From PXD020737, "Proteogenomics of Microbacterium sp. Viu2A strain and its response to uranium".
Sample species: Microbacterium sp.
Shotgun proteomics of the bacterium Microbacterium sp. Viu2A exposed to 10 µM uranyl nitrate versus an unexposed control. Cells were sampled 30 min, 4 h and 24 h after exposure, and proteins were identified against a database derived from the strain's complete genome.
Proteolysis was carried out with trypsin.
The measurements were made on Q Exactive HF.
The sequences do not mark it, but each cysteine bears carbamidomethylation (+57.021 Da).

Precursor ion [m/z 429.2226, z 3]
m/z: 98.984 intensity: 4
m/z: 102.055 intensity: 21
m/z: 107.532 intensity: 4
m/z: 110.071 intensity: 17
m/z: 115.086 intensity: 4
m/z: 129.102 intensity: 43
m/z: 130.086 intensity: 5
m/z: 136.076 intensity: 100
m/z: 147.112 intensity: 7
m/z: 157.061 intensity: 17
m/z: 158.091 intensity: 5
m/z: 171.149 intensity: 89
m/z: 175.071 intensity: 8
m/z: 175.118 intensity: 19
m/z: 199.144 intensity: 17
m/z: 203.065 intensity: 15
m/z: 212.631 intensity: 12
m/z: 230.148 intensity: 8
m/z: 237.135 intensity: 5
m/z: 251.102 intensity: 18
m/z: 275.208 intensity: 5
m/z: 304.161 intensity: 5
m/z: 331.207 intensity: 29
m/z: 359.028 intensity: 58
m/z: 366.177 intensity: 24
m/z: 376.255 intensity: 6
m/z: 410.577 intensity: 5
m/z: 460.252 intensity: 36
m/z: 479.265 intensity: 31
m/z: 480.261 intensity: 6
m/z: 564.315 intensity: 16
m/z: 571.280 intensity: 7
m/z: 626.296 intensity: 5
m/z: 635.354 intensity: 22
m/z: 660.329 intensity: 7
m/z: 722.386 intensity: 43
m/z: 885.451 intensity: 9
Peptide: VVSDYSAGMTKK 90%
PTMs: none | Chemical formula: C55H92N14O19S | Calculated mass: 1284.6384 Da | Error: +5.9 ppm | Measured neutral mass: 1284.646 Da | Residues the ladder does not order: S3-D4, G8-M9
Explained peaks: 147.112 y1; 275.208 y2; 376.255 y3; 564.315 y5; 635.354 y6; 722.386 y7; 885.451 y8; 199.144 b2; 129.102 y1-H2O; 130.086 y1-NH3; 171.149 a2; 175.071 internal SD-CO; 203.065 internal SD; 230.148 internal TK; 251.102 internal YS; 136.076 Y immonium